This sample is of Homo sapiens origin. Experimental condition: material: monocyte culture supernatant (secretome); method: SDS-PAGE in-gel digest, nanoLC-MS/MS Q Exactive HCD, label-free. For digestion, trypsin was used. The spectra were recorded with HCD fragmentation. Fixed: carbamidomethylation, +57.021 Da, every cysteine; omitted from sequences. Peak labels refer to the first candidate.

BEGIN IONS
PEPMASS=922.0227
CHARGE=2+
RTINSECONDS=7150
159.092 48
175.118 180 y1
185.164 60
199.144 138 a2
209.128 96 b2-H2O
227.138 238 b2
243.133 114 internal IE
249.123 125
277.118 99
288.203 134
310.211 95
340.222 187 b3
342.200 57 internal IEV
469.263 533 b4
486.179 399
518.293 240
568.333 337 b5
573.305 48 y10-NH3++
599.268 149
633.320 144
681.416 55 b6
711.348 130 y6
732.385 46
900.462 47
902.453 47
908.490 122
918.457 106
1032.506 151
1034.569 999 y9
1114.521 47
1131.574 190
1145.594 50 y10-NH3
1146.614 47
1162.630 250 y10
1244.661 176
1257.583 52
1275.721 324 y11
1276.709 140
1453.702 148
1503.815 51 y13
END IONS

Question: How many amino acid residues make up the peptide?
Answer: 16 residues long.

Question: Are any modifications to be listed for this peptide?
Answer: Yes, the peptide carries acetylation on the N-terminus.

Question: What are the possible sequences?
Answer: [+42.0106]-ALIEVLQPLIAEHQAR, 0.99

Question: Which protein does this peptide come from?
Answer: Tryptophan--tRNA ligase, cytoplasmic (WARS1, P23381), residues 433 to 448.

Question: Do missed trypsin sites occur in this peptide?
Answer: None present.

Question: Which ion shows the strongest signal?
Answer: The ion y9 gives the peak at m/z 1034.569; it corresponds to the last 9 residues (PLIAEHQAR), charge 1+.

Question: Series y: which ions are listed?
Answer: y1, y6, y9, y10, y11 and y13.